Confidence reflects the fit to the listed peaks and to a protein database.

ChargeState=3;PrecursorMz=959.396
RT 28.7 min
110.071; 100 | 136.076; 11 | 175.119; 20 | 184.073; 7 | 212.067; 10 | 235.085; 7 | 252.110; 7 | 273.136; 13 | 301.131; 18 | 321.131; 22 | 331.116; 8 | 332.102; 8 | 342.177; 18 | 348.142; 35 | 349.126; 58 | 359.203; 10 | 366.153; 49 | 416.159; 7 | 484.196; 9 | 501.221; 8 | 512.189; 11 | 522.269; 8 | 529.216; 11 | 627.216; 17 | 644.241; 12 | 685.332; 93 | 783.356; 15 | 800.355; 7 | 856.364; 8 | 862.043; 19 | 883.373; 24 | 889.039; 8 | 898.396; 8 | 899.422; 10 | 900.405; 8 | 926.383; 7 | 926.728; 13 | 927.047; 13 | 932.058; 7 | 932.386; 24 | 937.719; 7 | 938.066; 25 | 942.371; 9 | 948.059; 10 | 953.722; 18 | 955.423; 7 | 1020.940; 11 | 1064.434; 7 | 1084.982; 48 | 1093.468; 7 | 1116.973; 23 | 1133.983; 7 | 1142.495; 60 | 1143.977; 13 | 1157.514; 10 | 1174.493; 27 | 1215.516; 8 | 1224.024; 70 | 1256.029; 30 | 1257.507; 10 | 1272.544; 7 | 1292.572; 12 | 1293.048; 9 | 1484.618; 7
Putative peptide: NNHYDGAM[+15.9949]NFMHRDEEVDYYPSR (0.60); alternatively NNHYDGAMNFM[+15.9949]HRDEEVDYYPSR (0.35)
The fragments leave the site open.
Neutral mass: 2875.166 Da
Ions assigned under the best match:
175.119 y1
359.203 y3
522.269 y4
685.332 y5
800.355 y6
899.422 y7
1157.514 y9
1272.544 y10
783.356 y12²⁺
1116.973 y18²⁺
1174.493 y19²⁺
1256.029 y20²⁺
883.373 y21³⁺
366.153 b3
529.216 b4
644.241 b5
342.177 y3-NH3
1084.982 y18-CH4SO²⁺
1142.495 y19-CH4SO²⁺
1224.024 y20-CH4SO²⁺
212.067 b2-NH3
348.142 b3-H2O
349.126 b3-NH3
512.189 b4-NH3
627.216 b5-NH3
501.221 a4
938.066 precursor-CH4SO³⁺
953.722 precursor-NH3³⁺
252.110 NH internal
273.136 HY-CO internal
301.131 HY internal
416.159 HYD internal
110.071 immonium H
136.076 immonium Y

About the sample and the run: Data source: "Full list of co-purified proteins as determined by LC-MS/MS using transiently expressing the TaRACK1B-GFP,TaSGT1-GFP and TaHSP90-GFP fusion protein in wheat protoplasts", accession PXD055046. Sample from Triticum aestivum. The sample: material: protoplasts; genotype: transient expression of TaSGT1-GFP; treatment: bait TaSGT1-GFP; time: 16 h after transfection; extract: immunoprecipitation eluate. The enzyme used for digestion was trypsin. The method of fragmentation was HCD.